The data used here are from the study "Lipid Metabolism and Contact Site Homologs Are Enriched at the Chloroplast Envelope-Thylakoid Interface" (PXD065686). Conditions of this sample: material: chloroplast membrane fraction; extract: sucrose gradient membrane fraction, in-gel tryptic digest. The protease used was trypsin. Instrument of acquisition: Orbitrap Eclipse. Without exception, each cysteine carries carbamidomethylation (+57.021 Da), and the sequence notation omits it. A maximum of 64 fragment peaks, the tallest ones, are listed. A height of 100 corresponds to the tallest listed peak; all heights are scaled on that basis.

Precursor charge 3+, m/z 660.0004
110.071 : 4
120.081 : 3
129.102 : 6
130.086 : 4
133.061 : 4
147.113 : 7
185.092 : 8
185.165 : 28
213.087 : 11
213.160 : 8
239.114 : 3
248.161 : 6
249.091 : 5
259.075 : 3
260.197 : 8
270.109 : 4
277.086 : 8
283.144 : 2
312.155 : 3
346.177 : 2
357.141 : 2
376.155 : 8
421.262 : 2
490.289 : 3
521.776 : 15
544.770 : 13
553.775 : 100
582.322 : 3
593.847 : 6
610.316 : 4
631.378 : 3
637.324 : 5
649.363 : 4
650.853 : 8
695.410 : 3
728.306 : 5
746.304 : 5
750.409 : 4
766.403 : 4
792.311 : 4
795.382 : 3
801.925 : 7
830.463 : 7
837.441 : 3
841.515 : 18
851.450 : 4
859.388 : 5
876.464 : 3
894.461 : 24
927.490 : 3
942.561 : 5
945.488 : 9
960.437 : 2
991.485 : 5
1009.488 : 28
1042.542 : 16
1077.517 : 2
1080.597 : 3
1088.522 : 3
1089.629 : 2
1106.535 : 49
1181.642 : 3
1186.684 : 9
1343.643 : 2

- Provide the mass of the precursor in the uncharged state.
  Take the m/z, subtract 1.00728, multiply what remains by 3, and you get 1976.979 Da.

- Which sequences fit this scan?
  M[Oxidation]EVATDEPFTPIKQDIK
ID confidence: firm

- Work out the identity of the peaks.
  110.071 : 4 [?]
120.081 : 3 [immonium F]
129.102 : 6 [y1-H2O]
130.086 : 4 [y1-NH3]
133.061 : 4 [?]
147.113 : 7 [y1]
185.092 : 8 [?]
185.165 : 28 [?]
213.087 : 11 [b2-CH4SO]
213.160 : 8 [?]
239.114 : 3 [?]
248.161 : 6 [?]
249.091 : 5 [a2]
259.075 : 3 [b2-H2O]
260.197 : 8 [y2]
270.109 : 4 [?]
277.086 : 8 [b2]
283.144 : 2 [?]
312.155 : 3 [b3-CH4SO]
346.177 : 2 [int. PFT]
357.141 : 2 [?]
376.155 : 8 [b3]
421.262 : 2 [y7^2]
490.289 : 3 [?]
521.776 : 15 [?]
544.770 : 13 [?]
553.775 : 100 [?]
582.322 : 3 [int. PIKQD]
593.847 : 6 [y10^2]
610.316 : 4 [?]
631.378 : 3 [y5]
637.324 : 5 [?]
649.363 : 4 [y11-H2O^2]
650.853 : 8 [?]
695.410 : 3 [int. PIKQDI]
728.306 : 5 [b7-CH4SO]
746.304 : 5 [?]
750.409 : 4 [?]
766.403 : 4 [y13^2]
792.311 : 4 [b7]
795.382 : 3 [?]
801.925 : 7 [y14^2]
830.463 : 7 [?]
837.441 : 3 [?]
841.515 : 18 [y7]
851.450 : 4 [y15^2]
859.388 : 5 [?]
876.464 : 3 [?]
894.461 : 24 [?]
927.490 : 3 [?]
942.561 : 5 [y8]
945.488 : 9 [?]
960.437 : 2 [?]
991.485 : 5 [?]
1009.488 : 28 [?]
1042.542 : 16 [?]
1077.517 : 2 [?]
1080.597 : 3 [?]
1088.522 : 3 [?]
1089.629 : 2 [y9]
1106.535 : 49 [?]
1181.642 : 3 [?]
1186.684 : 9 [y10]
1343.643 : 2 [?]
Probable co-eluting peptide: VLPDGSLM[Oxidation]EITK/2 at m/z 659.85, with b2 213.160, y2 248.161, y4 490.289, y5 637.324, y6 750.409, y7 837.441, y8 894.461, y9 1009.488, y10 1106.535